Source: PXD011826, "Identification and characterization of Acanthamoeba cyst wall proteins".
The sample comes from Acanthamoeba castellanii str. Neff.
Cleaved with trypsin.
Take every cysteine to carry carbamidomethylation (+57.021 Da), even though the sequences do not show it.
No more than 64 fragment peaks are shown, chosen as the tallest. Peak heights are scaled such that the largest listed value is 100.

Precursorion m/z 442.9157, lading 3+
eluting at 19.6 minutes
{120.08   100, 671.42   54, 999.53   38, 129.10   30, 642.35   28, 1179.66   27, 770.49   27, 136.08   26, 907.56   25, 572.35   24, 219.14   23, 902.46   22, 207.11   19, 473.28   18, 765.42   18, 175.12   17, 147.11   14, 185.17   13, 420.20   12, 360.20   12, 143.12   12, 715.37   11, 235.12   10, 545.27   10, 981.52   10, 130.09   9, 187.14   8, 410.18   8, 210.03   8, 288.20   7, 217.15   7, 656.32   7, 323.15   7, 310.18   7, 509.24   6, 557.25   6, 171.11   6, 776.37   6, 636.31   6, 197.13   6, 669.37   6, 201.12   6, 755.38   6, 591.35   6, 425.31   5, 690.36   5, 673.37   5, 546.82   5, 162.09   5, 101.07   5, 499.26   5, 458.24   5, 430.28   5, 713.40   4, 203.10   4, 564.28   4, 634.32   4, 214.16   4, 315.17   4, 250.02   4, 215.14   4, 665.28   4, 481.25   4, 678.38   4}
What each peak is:
Q immonium	101.07
F immonium	120.08
y1	175.12
a2	207.11
internal-GQH	323.15
y3	360.20
internal-SGQH	410.18
y4	473.28
y10++	546.82
b5	557.25
y5	572.35
b6	656.32
y6	671.42
b7	755.38
y7	770.49
y11	1179.66
Assignment: FSGQHVVVIANR
Probability: 0.99
Modified residues: none
Calculated mass: 1325.7204 Da
Error: +3.7 ppm
Matched intensity: 42%
Cleavages seen: 8 of 11
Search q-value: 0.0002
Protein match: 40S ribosomal protein S7 (ACA1_036040, L8HEU0)
Location: 88-99
Species: Acanthamoeba castellanii
Observed mass: 1325.725 Da